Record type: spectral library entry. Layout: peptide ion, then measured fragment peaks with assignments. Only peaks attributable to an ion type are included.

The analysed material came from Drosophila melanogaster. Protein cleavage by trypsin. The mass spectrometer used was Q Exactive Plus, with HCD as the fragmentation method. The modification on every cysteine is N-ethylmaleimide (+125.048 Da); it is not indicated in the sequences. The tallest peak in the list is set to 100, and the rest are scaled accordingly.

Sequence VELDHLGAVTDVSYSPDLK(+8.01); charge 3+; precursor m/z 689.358
155.127 5 y1
187.108 13 int. VS
201.124 20 a2
213.087 5 int. PD
217.082 12 int. TD
229.119 21 b2
242.150 6 int. LGA
268.211 22 y2
316.150 5 int. VTD
326.171 4 int. PDL
467.754 5 b9²⁺
480.291 29 y4
509.272 13 b10-H2O²⁺
566.786 6 y10²⁺
567.324 29 y5
575.791 17 b11²⁺
594.286 4 b5
707.374 10 b6
730.387 39 y6
764.392 5 b7
799.408 4 y7-H2O
807.437 4 a8
817.418 100 y7
835.431 37 b8
916.487 23 y8
919.476 4 y17²⁺
934.499 27 b9
1031.514 20 y9
1035.551 4 b10
1132.562 16 y10
1150.575 40 b11
ID confidence: secure

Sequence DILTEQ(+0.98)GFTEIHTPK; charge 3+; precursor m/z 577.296
120.081 19 imm. F
129.103 9 y1-H2O
147.113 6 y1
187.144 7 int. LT-CO
197.129 7 int. LT-H2O
201.124 100 a2
203.103 6 int. TE-CO
215.139 8 int. LT
229.119 30 b2
231.098 9 int. TE
244.166 14 y2
345.213 8 y3
482.273 4 y4
570.789 4 y10-H2O²⁺
579.794 6 y10²⁺
595.357 3 y5
635.311 6 y11-H2O²⁺
644.313 6 y11²⁺
685.834 5 y12-H2O²⁺
694.840 20 y12²⁺
724.403 5 y6
742.378 6 y13-H2O²⁺
751.382 19 y13²⁺
825.448 10 y7
972.517 3 y8
1029.536 12 y9
1158.579 9 y10
ID confidence: secure

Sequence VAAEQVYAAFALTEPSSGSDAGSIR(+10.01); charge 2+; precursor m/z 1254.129
185.127 9 y1
258.109 6 int. EQ
513.303 14 y5
598.321 11 b6
761.383 7 b7
832.421 10 b8
903.452 24 b9
1043.500 100 y11
1050.526 14 b10
1121.568 13 b11
1172.544 27 y12
1273.590 49 y13
1386.674 35 y14
1457.713 33 y15
1604.782 35 y16
1675.814 29 y17
1746.855 27 y18
1909.918 17 y19
ID confidence: probable

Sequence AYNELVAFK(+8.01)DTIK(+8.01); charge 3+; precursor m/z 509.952
120.081 6 imm. F
136.076 100 imm. Y
137.117 8 y1-H2O
155.127 13 y1
171.113 2 int. VA
187.144 3 int. TI-CO
197.129 3 int. TI-H2O
207.113 95 a2
215.139 5 int. TI
216.098 9 int. NE-CO
226.082 6 int. NE-H2O
235.108 17 b2
243.134 4 int. EL
244.093 29 int. NE
268.211 2 y2
278.114 5 int. YN
357.177 26 int. NEL
369.259 6 y3
407.156 4 int. YNE
419.754 6 y7²⁺
456.245 5 int. NELV
469.289 7 y8²⁺
484.286 6 y4
525.830 12 y9²⁺
581.346 7 y10-H2O²⁺
590.352 11 y10²⁺
620.395 5 y5
638.363 2 y11-H2O²⁺
638.860 10 y11-NH3²⁺
647.373 48 y11²⁺
720.392 4 y12-NH3²⁺
728.905 12 y12²⁺
767.463 12 y6
838.501 37 y7
937.569 26 y8
1050.653 13 y9
ID confidence: secure